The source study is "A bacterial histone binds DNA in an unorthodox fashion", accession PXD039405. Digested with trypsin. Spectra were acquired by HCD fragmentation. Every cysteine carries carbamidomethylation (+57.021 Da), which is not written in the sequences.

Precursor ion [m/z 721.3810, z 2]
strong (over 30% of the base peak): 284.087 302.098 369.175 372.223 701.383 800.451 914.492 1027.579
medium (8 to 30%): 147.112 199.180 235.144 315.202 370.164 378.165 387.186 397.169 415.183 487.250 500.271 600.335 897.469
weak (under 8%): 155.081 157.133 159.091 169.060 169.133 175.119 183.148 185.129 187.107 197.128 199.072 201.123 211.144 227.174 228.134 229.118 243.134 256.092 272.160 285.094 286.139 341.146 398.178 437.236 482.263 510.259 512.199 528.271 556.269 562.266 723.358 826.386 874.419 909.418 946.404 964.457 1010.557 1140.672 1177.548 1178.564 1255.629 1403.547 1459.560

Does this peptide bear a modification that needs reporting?
No reportable modification.

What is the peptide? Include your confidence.
EGDLLNVTLDGPAK 0.99

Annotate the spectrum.
147.112 = y1, 315.202 = y3, 372.223 = y4, 487.250 = y5, 600.335 = y6, 701.383 = y7, 800.451 = y8, 914.492 = y9, 1027.579 = y10, 1140.672 = y11, 302.098 = b3, 415.183 = b4, 528.271 = b5, 201.123 = y2-NH3, 897.469 = y9-NH3, 1010.557 = y10-NH3, 169.060 = b2-H2O, 284.087 = b3-H2O, 397.169 = b4-H2O, 510.259 = b5-H2O, 387.186 = a4, 500.271 = a5, 155.081 = int. GP, 199.180 = int. LL-CO, 227.174 = int. LL, 228.134 = int. LN, 229.118 = int. DL, 286.139 = int. GDL, 341.146 = int. DGPA